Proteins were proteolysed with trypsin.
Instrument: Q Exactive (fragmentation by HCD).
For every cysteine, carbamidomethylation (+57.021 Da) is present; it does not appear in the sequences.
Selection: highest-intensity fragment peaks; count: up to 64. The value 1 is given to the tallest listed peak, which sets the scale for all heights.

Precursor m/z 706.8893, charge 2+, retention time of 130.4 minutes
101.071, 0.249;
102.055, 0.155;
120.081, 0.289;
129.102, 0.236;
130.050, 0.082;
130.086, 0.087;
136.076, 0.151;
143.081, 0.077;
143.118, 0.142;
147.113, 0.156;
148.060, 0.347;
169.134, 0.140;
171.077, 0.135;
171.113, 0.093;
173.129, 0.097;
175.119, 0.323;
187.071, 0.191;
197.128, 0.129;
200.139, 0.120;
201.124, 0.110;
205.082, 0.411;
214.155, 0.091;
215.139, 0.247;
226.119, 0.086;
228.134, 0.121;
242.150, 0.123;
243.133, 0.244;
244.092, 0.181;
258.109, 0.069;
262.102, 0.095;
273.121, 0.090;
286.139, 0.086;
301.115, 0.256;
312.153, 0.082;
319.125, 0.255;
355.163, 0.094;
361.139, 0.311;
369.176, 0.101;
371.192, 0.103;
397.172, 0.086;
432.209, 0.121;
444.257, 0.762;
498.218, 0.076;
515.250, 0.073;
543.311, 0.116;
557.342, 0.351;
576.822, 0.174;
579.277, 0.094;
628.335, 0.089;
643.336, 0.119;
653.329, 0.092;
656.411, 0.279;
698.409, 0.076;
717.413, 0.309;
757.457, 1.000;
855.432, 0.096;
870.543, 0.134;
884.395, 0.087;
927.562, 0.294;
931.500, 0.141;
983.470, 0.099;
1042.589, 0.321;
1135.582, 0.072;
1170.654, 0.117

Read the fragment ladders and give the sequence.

Neutral mass 1411.764 Da (precursor m/z 706.8893, 2+).

Start at 19.018 (water plus a proton) and follow the y series from the C-terminus:
y1 175.119: +156.101 = R
y(n) 444.257: +269.138 = a gap (residues unknown)
y(n) 557.342: +113.085 = L/I
y(n) 656.411: +99.069 = V
y(n) 757.457: +101.046 = T
y(n) 870.543: +113.086 = L/I
y(n) 927.562: +57.019 = G
y(n) 1042.589: +115.027 = D
y(n) 1170.654: +128.065 = Q
MH+ exceeds the last y ion by 242.12, corresponding to a gap that may be E + L/I, or N + Q (this step gives no order)

b ladder, starting at 1.007 for a proton, read from the N-terminus:
b2 243.133: +242.126 = a gap that may be E + L/I, or K + N (this step gives no order)
b3 371.192: +128.059 = Q

From these steps alone: [gap 242.126]QDGLTVL[gap 269.138]R. L is written for L/I.

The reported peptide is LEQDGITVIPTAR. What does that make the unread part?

Gap 242.126 -> LE (242.127)
Gap 269.138 -> PTA (269.138)
Whole peptide: calculated 1411.767 Da, measured 1411.764.

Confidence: very strong
Assignments: 175.12 is y1; 444.26 is y4; 557.34 is y5; 656.41 is y6; 757.46 is y7; 870.54 is y8; 927.56 is y9; 1042.59 is y10; 1170.65 is y11; 243.13 is b2; 371.19 is b3; 576.82 is y11-18^2+; 215.14 is a2; 286.14 is internal DGI; 301.12 is internal QDG; 101.07 is imm. Q; 102.06 is imm. E